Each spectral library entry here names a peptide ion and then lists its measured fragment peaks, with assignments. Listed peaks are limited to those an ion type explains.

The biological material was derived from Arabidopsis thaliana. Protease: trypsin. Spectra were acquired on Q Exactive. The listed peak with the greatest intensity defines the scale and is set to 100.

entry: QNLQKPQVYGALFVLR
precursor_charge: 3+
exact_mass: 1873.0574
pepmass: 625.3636
mz: [775.486, 938.554, 136.077, 120.082, 534.345, 1262.732, 647.429, 175.119, 226.120, 339.168, 1037.620, 619.361, 820.438, 225.100, 718.469, 242.151, 387.272, 325.188, 466.241, 243.110, 288.204, 919.506, 695.919, 226.083, 221.093, 453.284, 338.184, 631.868, 158.093, 467.234, 157.134, 354.214, 271.177, 356.195, 185.130]
intensity: [100, 75, 69, 53, 46, 44, 31, 31, 29, 23, 19, 19, 19, 18, 18, 17, 16, 14, 13, 12, 11, 11, 11, 10, 8, 6, 6, 6, 5, 5, 5, 5, 5, 5, 4]
label: ["y7", "y8", "immonium Y", "immonium F", "y4", "y11", "y5", "y1", "internal-PQ", "b3-NH3", "y9", "prec-H2O+++", "b7-NH3", "b2-H2O", "y6", "internal-LQ", "y3", "internal-PQV", "b4-H2O", "b2", "y2", "b8-NH3", "y12++", "b2-NH3", "internal-YG", "internal-KPQV", "b3-H2O", "y11++", "y1-NH3", "b4-NH3", "internal-AL-CO", "internal-QKP", "y2-NH3", "b3", "internal-AL"]
How sure: almost certain

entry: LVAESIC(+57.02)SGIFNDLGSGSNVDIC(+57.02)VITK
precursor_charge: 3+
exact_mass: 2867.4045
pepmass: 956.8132
mz: [620.344, 848.455, 120.082, 248.161, 377.147, 185.166, 213.160, 733.429, 147.114, 361.245, 1061.570, 284.197, 947.533, 1292.647, 917.439, 129.103]
intensity: [100, 93, 85, 65, 60, 58, 51, 35, 31, 25, 24, 24, 23, 20, 19, 18]
label: ["y5", "y7", "immonium F", "y2", "internal-FND", "a2", "b2", "y6", "y1", "y3", "y9", "b3", "y8", "y12", "b9", "y1-H2O"]
How sure: almost certain